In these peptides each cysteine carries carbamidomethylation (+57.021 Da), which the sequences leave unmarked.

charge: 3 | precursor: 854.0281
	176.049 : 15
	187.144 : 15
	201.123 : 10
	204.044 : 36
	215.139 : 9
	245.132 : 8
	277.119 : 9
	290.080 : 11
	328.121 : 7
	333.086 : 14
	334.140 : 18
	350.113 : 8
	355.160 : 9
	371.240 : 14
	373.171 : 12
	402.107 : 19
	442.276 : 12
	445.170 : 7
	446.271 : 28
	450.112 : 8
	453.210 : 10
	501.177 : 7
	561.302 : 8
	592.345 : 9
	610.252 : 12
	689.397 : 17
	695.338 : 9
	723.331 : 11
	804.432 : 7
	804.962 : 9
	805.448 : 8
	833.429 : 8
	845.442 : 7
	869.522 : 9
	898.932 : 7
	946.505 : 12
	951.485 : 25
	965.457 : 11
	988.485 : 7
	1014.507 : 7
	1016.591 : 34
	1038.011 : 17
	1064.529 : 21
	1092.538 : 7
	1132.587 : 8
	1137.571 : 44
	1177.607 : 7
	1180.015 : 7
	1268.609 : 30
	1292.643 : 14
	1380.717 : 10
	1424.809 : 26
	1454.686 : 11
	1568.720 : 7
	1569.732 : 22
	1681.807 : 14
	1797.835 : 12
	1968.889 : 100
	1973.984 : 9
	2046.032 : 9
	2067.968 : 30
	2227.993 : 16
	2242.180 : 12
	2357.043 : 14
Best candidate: [Carbamyl]-CECVGDDINWMWFDKDGTLR
How sure: 0.80
Measured neutral mass: 2559.062 Da
Labelled peaks: 176.049 (a1) | 187.144 (internal TL-CO) | 204.044 (b1) | 215.139 (internal TL) | 290.080 (internal EC) | 333.086 (b2) | 371.240 (y3-H2O) | 446.271 (y4) | 561.302 (y5) | 689.397 (y6) | 804.432 (y7) | 898.932 (y14 2+) | 951.485 (y8) | 1137.571 (y9) | 1268.609 (y10) | 1454.686 (y11) | 1568.720 (y12) | 1681.807 (y13) | 1968.889 (y16) | 2067.968 (y17) | 2227.993 (y18) | 2357.043 (y19)

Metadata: Species sampled: Nematostella vectensis. Digested with trypsin. The spectra were recorded on Q Exactive. These are deconvoluted peaks, so an ion of higher charge, the precursor included, can appear at its 1+ m/z.